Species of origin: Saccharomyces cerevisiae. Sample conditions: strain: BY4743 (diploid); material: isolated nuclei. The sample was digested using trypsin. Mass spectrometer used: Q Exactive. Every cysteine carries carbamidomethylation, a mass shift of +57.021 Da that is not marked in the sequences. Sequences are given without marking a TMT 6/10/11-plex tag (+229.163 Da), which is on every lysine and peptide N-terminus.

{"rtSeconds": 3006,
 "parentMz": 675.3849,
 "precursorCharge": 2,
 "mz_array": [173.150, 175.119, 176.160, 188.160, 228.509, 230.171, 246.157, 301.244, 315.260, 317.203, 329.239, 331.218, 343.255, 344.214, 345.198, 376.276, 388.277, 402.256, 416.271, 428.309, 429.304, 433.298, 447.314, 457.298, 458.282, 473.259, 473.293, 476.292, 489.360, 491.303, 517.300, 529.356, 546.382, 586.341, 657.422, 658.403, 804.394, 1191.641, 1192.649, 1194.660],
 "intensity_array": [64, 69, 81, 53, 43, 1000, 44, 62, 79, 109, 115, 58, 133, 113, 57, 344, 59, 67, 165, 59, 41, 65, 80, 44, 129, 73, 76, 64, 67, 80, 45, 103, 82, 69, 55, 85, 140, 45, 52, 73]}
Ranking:
1) TAAESDVAK, 0.99
PTMs: only the fixed ones
Chemical formula: C52[13C]8H102N12[15N]2O20
Theoretical neutral mass: 1348.7604 Da
Mass error: -3.8 ppm
Share of listed intensity explained: 47%
Bonds covered: 6 of 8
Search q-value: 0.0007
Source protein: Large ribosomal subunit protein uL13A (RPL16A, P26784)
Position in protein: 184-192
Taxon: Saccharomyces cerevisiae
Termini: one end was not made by the enzyme
Residues whose order the peaks leave open: E4-D6
Identified fragments: whole tag at 230.171, b1 at 331.218, y1 at 376.276, b2 at 402.256, y2-H2O at 429.304, y2 at 447.314, b3 at 473.293, y3-NH3 at 529.356, y3 at 546.382, b6 at 804.394